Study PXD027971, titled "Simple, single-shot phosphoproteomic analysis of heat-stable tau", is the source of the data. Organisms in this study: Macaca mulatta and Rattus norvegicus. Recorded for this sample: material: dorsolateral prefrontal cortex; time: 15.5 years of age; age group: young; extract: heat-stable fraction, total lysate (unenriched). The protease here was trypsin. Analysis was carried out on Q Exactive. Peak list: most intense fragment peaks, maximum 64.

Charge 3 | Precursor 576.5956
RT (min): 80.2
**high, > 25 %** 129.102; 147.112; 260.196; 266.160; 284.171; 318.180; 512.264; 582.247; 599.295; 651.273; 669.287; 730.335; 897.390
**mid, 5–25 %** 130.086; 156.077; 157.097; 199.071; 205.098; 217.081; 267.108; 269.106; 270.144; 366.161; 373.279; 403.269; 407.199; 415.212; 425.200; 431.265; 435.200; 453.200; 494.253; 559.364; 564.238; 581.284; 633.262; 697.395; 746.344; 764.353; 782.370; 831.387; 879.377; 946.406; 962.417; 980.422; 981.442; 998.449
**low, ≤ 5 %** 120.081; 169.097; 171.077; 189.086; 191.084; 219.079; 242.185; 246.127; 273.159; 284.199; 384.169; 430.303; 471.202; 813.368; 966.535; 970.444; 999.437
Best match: ESVHESIDTMSPMHK 0.99
Formula: C71H114N20O26S2
Bond coverage: 11 of 14
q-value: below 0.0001
Precursor neutral mass: 1726.765 Da
Residues the ladder does not order: E1-S2, V3-E5
Fragment matches: 147.11 -> y1, 284.17 -> y2, 415.21 -> y3, 512.26 -> y4, 599.30 -> y5, 730.34 -> y6, 831.39 -> y7, 946.41 -> y8, 217.08 -> b2, 582.25 -> b5, 669.29 -> b6, 782.37 -> b7, 897.39 -> b8, 998.45 -> b9, 129.10 -> y1-H2O, 130.09 -> y1-NH3, 266.16 -> y2-H2O, 494.25 -> y4-H2O, 581.28 -> y5-H2O, 813.37 -> y7-H2O, 199.07 -> b2-H2O, 435.20 -> b4-H2O, 564.24 -> b5-H2O, 651.27 -> b6-H2O, 764.35 -> b7-H2O, 879.38 -> b8-H2O, 980.42 -> b9-H2O, 189.09 -> a2, 970.44 -> a9, 191.08 -> int MS-CO, 219.08 -> int MS, 267.11 -> int HE, 269.11 -> int MH, 366.16 -> int PMH